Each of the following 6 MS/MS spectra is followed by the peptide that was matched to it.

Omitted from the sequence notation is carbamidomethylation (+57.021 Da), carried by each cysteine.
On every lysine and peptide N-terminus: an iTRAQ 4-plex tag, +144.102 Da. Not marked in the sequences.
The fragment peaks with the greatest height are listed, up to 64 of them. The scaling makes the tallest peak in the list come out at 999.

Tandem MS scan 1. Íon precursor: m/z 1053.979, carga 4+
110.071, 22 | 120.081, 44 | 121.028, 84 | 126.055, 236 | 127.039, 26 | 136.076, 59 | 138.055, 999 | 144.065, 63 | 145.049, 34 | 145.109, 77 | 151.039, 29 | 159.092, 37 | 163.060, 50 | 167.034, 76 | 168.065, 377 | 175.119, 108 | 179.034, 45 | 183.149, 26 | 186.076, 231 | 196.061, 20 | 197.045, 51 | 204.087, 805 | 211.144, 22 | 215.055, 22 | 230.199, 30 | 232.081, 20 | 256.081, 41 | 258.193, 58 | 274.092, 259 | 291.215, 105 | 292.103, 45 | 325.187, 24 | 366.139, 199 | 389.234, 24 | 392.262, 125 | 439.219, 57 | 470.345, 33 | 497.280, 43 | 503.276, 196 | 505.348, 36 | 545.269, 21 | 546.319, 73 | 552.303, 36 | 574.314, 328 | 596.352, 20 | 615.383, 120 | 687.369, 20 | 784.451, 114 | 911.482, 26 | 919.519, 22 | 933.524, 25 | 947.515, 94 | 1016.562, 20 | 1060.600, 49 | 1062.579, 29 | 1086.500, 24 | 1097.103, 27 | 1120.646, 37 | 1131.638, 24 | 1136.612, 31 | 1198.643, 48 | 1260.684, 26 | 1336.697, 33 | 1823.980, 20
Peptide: LMNAPLYLAEWQNITK with an N-glycan of about 2020 Da, composition not settled
Match probability: 0.90
Neutral mass: 4211.887 Da
Assigned peaks: 291.22 is y(1); 392.26 is y(2); 505.35 is y(3); 933.52 is y(6); 1062.58 is y(7); 258.19 is b(1); 389.23 is b(2); 503.28 is b(3); 574.31 is b(4); 784.45 is b(6); 947.52 is b(7); 1060.60 is b(8); 1131.64 is b(9); 1260.68 is b(10); 230.20 is a(1); 546.32 is a(4); 919.52 is a(7); 138.06 is ox HexNAc fragment; 144.07 is ox HexNAc fragment; 168.07 is ox HexNAc-2H2O; 186.08 is ox HexNAc-H2O; 204.09 is ox HexNAc; 366.14 is ox HexHexNAc; 1097.10 is Y0^2+; 1198.64 is Y1^2+; 183.15 is internal PL-CO; 211.14 is internal PL; 687.37 is internal PLYLAE; 136.08 is immonium Y; 159.09 is immonium W; 145.11 is cleaved tag

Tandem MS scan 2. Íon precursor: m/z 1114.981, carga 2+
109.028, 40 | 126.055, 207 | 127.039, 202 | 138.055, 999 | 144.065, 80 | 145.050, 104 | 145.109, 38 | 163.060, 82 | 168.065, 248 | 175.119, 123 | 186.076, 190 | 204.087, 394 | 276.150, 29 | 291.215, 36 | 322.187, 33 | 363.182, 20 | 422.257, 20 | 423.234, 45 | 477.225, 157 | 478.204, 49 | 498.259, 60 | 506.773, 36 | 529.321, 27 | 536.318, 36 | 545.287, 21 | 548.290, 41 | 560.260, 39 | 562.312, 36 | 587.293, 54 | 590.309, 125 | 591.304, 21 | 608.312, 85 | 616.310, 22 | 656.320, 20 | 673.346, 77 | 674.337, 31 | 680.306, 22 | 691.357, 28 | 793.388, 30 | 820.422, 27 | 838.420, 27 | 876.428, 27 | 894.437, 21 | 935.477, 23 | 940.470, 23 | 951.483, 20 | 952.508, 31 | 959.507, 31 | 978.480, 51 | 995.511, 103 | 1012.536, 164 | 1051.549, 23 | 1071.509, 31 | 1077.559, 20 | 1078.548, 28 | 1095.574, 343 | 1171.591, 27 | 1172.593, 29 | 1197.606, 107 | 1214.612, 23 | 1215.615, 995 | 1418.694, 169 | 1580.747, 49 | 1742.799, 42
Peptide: MSN[+1216.4229]ITFR
Match probability: 0.90
Monoisotopic mass: 2227.9522 Da
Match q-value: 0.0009
Neutral mass: 2227.947 Da
Order taken from the database: none
Assigned peaks: 175.12 is y(1); 322.19 is y(2); 423.23 is y(3); 536.32 is y(4); 276.15 is b(1); 363.18 is b(2); 477.23 is b(3); 590.31 is b(4); 691.36 is b(5); 838.42 is b(6); 673.35 is b(5)-H2O; 674.34 is b(5)-NH3; 820.42 is b(6)-H2O; 562.31 is a(4); 138.06 is ox HexNAc fragment; 144.07 is ox HexNAc fragment; 168.07 is ox HexNAc-2H2O; 186.08 is ox HexNAc-H2O; 204.09 is ox HexNAc; 506.77 is Y0^2+; 608.31 is Y1^2+; 1012.54 is Y0; 1215.62 is Y1; 1418.69 is Y2; 1580.75 is Y3; 1742.80 is Y4; 145.11 is cleaved tag

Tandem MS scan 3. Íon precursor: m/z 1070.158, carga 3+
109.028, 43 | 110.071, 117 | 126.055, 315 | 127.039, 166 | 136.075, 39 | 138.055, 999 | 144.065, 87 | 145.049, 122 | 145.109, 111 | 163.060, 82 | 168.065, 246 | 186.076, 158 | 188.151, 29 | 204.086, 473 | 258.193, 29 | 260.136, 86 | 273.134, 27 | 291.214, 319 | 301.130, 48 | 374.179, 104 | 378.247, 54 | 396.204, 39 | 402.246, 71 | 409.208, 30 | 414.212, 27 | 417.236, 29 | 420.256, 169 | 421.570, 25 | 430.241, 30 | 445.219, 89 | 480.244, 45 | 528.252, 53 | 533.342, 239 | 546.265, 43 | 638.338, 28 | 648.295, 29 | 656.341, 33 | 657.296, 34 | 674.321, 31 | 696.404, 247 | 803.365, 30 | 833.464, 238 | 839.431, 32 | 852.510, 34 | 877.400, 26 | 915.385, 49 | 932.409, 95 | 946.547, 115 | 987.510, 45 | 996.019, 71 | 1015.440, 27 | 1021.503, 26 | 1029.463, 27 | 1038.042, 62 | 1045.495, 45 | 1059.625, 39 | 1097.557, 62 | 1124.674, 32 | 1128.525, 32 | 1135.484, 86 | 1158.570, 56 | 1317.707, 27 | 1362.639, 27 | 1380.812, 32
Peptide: DN[+1216.4229]ATQEEILHYLEK at M+1
Match probability: 0.90
Monoisotopic mass: 3206.4480 Da
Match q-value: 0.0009
Neutral mass: 3207.452 Da (M+1 peak)
Order taken from the database: none
Assigned peaks: 291.21 is y(1); 420.26 is y(2); 533.34 is y(3); 696.40 is y(4); 833.46 is y(5); 417.24 is y(5)^2+; 946.55 is y(6); 1059.63 is y(7); 1317.71 is y(9); 260.14 is b(1); 374.18 is b(2); 445.22 is b(3); 546.27 is b(4); 674.32 is b(5); 803.37 is b(6); 932.41 is b(7); 1045.50 is b(8); 1158.57 is b(9); 402.25 is y(2)-H2O; 528.25 is b(4)-H2O; 657.30 is b(5)-NH3; 915.39 is b(7)-NH3; 138.06 is ox HexNAc fragment; 144.07 is ox HexNAc fragment; 168.07 is ox HexNAc-2H2O; 186.08 is ox HexNAc-H2O; 204.09 is ox HexNAc; 996.02 is Y0^2+; 1097.56 is Y1^2+; 273.13 is internal HY-CO; 301.13 is internal HY; 414.21 is internal LHY; 110.07 is immonium H; 136.08 is immonium Y; 145.11 is cleaved tag

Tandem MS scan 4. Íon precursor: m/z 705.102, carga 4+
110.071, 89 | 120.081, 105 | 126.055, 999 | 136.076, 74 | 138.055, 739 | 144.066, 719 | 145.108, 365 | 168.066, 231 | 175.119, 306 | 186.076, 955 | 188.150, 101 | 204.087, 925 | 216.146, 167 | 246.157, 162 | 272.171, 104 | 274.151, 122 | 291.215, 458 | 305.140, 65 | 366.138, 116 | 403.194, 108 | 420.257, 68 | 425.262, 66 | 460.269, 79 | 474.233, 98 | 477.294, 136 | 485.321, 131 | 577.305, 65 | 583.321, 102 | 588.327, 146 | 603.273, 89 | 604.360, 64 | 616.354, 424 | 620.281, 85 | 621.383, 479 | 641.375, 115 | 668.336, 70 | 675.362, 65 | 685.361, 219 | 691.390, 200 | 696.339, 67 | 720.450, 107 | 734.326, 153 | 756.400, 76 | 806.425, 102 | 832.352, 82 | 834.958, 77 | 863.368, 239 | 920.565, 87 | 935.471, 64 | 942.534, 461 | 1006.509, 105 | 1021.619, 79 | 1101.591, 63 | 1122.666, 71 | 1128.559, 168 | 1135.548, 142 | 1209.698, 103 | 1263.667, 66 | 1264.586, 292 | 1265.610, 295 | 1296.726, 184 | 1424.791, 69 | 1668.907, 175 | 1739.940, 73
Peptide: APFQSSTTSLVPVHLR with O-linked sugar of composition HexNAc3Hex2 (+933.344 Da); the site is not settled
Match probability: 0.90
Neutral mass: 2816.379 Da
Assigned peaks: 175.12 is y(1); 425.26 is y(3); 621.38 is y(5); 720.45 is y(6); 920.57 is y(8); 1021.62 is y(9); 1122.67 is y(10); 1209.70 is y(11); 1296.73 is y(12); 1424.79 is y(13); 1668.91 is y(15); 834.96 is y(15)^2+; 216.15 is b(1); 460.27 is b(3); 588.33 is b(4); 675.36 is b(5); 1263.67 is b(11); 604.36 is y(5)-NH3; 188.15 is a(1); 138.06 is ox HexNAc fragment; 144.07 is ox HexNAc fragment; 168.07 is ox HexNAc-2H2O; 186.08 is ox HexNAc-H2O; 204.09 is ox HexNAc; 366.14 is ox HexHexNAc; 942.53 is Y0^2+; 110.07 is immonium H; 120.08 is immonium F; 145.11 is cleaved tag

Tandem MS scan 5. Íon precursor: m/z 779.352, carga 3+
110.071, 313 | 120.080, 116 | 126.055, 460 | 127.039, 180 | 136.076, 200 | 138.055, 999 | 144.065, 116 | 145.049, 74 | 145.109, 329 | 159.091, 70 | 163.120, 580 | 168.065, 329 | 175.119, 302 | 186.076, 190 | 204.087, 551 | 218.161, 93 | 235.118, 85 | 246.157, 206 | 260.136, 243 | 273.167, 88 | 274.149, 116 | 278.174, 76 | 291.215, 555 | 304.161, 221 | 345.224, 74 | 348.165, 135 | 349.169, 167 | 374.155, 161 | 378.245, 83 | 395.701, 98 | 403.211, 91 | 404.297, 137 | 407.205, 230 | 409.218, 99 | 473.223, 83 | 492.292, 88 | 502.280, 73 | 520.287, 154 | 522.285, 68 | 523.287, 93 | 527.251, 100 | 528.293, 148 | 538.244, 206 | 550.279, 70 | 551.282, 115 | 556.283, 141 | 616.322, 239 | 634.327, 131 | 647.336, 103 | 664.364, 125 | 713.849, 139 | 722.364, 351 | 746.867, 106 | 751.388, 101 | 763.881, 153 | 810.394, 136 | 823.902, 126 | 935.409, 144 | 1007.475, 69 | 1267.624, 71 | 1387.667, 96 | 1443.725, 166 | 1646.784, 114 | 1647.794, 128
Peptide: DFLN[+892.3172]YTLEER
Match probability: 0.90
Monoisotopic mass: 2335.0336 Da
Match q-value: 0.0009
Neutral mass: 2335.034 Da
Order taken from the database: T6-E8
Assigned peaks: 175.12 is y(1); 304.16 is y(2); 647.34 is y(5); 810.39 is y(6); 260.14 is b(1); 407.21 is b(2); 520.29 is b(3); 634.33 is b(4); 502.28 is b(3)-H2O; 616.32 is b(4)-H2O; 492.29 is a(3); 138.06 is ox HexNAc fragment; 144.07 is ox HexNAc fragment; 168.07 is ox HexNAc-2H2O; 186.08 is ox HexNAc-H2O; 204.09 is ox HexNAc; 722.36 is Y0^2+; 823.90 is Y1^2+; 1443.73 is Y0; 1646.78 is Y1; 473.22 is internal TLEE; 120.08 is immonium F; 136.08 is immonium Y; 145.11 is cleaved tag; 1647.79 is Y1 M+1

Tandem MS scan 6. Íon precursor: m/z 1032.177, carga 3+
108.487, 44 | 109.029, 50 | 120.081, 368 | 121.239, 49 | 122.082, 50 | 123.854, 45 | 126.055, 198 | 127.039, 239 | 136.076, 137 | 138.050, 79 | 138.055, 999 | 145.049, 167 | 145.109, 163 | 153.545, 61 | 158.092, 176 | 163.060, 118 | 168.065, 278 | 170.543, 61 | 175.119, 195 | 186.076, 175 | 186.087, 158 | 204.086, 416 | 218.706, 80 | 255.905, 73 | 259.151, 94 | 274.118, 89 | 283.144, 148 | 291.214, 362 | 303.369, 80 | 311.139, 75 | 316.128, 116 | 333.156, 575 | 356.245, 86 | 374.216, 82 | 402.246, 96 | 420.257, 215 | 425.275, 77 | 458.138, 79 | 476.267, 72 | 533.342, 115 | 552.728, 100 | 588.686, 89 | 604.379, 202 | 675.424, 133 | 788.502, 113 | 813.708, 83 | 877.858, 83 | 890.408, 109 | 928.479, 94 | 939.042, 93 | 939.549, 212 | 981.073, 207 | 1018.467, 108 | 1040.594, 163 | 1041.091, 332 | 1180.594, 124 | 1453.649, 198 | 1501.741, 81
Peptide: N[+1216.4229]STKEEILAALEK
Match probability: 0.90
Monoisotopic mass: 3093.5064 Da
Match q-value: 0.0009
Neutral mass: 3093.509 Da
Order taken from the database: S2-I7
Assigned peaks: 291.21 is y(1); 420.26 is y(2); 533.34 is y(3); 604.38 is y(4); 675.42 is y(5); 788.50 is y(6); 259.15 is b(1); 402.25 is y(2)-H2O; 138.06 is ox HexNAc fragment; 168.07 is ox HexNAc-2H2O; 186.08 is ox HexNAc-H2O; 204.09 is ox HexNAc; 939.55 is Y0^2+; 1041.09 is Y1^2+; 145.11 is cleaved tag

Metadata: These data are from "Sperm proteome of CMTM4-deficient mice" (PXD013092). Material from Mus musculus was analysed. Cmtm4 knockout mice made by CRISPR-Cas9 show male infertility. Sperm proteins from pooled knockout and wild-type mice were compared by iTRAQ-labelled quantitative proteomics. Recorded for this sample: material: sperm; itraq mix: Cmtm4 knockout and wild type. Proteins were subjected to digestion with trypsin. Instrument = Q Exactive.